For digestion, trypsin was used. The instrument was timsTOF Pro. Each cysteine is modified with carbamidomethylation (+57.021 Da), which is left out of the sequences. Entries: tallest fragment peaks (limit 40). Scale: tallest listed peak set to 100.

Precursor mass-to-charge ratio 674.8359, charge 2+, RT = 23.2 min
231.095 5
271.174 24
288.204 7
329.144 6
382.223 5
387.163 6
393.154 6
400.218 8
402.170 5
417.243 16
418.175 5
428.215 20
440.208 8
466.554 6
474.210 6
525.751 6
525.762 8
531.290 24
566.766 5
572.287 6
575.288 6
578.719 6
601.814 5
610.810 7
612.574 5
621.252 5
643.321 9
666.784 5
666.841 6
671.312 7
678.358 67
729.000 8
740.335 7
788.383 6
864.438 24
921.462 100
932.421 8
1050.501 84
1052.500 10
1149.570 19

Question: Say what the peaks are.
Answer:
m/z 288.20: y2
m/z 417.24: y3
m/z 531.29: y4
m/z 678.36: y5
m/z 864.44: y6
m/z 921.46: y7
m/z 1050.50: y8
m/z 525.75: y8++
m/z 1149.57: y9
m/z 575.29: y9++
m/z 610.81: y10++
m/z 428.22: b5
m/z 671.31: b7
m/z 932.42: b9
m/z 271.17: y2-NH3
m/z 400.22: y3-NH3
m/z 643.32: a7

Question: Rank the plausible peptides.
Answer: AGAVEGWFNEIR
Confidence in the match: 0.99
Competing matches: none in contention